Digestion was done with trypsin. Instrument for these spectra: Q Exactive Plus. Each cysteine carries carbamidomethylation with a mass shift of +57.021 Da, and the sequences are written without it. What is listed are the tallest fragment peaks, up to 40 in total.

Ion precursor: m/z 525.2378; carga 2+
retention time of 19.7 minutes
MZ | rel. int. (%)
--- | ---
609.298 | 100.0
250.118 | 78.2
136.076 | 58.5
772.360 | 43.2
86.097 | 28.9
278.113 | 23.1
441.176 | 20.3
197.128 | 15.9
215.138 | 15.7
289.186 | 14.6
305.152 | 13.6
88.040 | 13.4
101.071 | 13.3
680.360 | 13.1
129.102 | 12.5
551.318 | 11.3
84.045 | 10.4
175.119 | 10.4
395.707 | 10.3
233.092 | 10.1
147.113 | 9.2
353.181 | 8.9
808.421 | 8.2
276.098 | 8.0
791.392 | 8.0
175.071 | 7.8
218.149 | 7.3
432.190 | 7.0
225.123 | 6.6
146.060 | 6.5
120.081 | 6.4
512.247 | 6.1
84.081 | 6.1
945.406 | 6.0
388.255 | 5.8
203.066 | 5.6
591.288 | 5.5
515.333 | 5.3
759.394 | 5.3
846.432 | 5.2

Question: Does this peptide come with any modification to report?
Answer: No reportable modification.

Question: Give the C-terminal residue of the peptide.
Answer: Arginine, symbol R.

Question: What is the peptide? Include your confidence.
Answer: NYYPSYSR, probability 0.95

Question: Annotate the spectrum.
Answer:
immonium Y 136.076
y1 175.119
a2 250.118
b2 278.113
y5 2+ 305.152
b3 441.176
y4 512.247
y5-H2O 591.288
y5 609.298
y6 772.360

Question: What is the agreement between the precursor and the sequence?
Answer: A theoretical m/z of 525.2380 puts the error at -0.3 ppm.

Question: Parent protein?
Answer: Salivary secreted peptide (NEZAVI_LOCUS13251, A0A9P0MVD9), residues 26 to 33.